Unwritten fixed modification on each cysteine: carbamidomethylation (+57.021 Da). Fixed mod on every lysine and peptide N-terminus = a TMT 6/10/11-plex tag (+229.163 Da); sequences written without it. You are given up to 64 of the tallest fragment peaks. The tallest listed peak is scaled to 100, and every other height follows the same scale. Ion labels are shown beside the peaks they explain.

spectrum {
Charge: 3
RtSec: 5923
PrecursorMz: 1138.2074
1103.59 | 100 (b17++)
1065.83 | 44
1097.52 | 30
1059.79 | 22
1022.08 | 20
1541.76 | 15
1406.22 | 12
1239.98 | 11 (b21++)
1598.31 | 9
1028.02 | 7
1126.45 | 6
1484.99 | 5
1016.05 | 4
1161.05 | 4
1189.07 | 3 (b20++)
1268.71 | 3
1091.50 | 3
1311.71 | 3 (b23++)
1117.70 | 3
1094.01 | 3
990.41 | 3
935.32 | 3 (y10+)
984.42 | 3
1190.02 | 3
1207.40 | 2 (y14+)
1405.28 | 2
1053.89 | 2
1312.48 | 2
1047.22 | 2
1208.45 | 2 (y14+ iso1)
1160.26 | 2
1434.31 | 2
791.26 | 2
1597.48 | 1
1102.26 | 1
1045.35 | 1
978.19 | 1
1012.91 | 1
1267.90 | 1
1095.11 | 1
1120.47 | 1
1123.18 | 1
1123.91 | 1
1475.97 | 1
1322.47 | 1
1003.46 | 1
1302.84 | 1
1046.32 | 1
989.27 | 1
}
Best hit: EAESCDCLQGFQLTHSLGGGTGSGMGTLLIS (strong, 90%)
Modifications: only the fixed ones; Calculated monoisotopic mass: 3411.5948 Da; Backbone bonds with an ion: 4 of 30; Termini: one end was not made by the enzyme; Order not fixed by the main ion series: E1-L17, G22-S23, G24-S31

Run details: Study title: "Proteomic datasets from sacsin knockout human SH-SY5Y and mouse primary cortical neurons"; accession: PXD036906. Source organism: Mus musculus. Protease used: trypsin. Fragmentation type: CID. Expect fragment mass errors of up to 0.5 m/z.